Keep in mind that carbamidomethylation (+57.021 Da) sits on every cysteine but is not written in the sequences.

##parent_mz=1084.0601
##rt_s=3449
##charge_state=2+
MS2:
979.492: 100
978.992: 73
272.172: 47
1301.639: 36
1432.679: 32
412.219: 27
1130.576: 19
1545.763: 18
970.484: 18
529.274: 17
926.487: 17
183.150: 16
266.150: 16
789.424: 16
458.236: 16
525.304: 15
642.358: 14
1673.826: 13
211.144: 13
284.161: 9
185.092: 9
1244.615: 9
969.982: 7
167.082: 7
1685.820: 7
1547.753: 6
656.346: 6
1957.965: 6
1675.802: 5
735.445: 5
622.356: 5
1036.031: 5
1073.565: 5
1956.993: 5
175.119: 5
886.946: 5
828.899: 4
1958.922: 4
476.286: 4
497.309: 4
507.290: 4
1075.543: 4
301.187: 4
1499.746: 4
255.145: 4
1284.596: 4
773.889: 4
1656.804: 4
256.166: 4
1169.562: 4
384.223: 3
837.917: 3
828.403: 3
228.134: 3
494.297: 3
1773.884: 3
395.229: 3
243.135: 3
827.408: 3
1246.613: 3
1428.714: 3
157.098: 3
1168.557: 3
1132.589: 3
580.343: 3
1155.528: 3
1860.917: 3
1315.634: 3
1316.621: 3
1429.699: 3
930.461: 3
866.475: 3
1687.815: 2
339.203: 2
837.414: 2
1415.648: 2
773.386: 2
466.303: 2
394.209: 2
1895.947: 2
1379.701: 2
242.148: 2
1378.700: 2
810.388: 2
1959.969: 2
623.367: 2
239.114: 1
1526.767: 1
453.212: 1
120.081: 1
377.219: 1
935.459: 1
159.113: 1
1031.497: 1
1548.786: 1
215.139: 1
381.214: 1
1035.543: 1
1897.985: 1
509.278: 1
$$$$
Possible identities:
* PIPSVQLMGNGFHFLAGEPR, probability 0.99
PTMs: none | Calculated monoisotopic mass: 2166.1044 Da | Mass error: +0.6 ppm | Explained intensity: 83% | Backbone bonds with an ion: 17 of 19 | From protein: Complement component C6 (C6, P13671) | Residues whose order the peaks leave open: G11-F12, G17-E18
Peak assignments:
120.081  imm(F)
157.098  internal PS-28
167.082  internal PS-18
175.119  y1
183.150  a2
185.092  internal PS
211.144  b2
228.134  internal VQ
242.148  internal QL
255.145  y2-17
266.150  internal PSV-18
272.172  y2
284.161  internal PSV
377.219  b4-18
395.229  b4
412.219  internal PSVQ
458.236  y4
466.303  a5
476.286  b5-18
494.297  b5
525.304  internal PSVQL
529.274  y5
622.356  b6
642.358  y6
656.346  internal PSVQLM
735.445  b7
773.386  y14^2
773.889  y14^2 iso1
789.424  y7
828.403  y15-18^2
828.899  y15-17^2
837.414  y15^2
837.917  y15^2 iso1
866.475  b8
886.946  y16^2
926.487  y8
930.461  y17^2
969.982  y18-18^2
970.484  y18-17^2
978.992  y18^2
979.492  y18^2 iso1
1035.543  y19^2
1075.543  precursor-17^2
1130.576  y10
1244.615  y11
1301.639  y12
1378.700  b13
1379.701  b13 iso1
1415.648  y13-17
1432.679  y13
1545.763  y14
1656.804  y15-17
1673.826  y15
1895.947  b18
1956.993  y18

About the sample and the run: Sample source (organism): Homo sapiens. Fragmentation was carried out by HCD.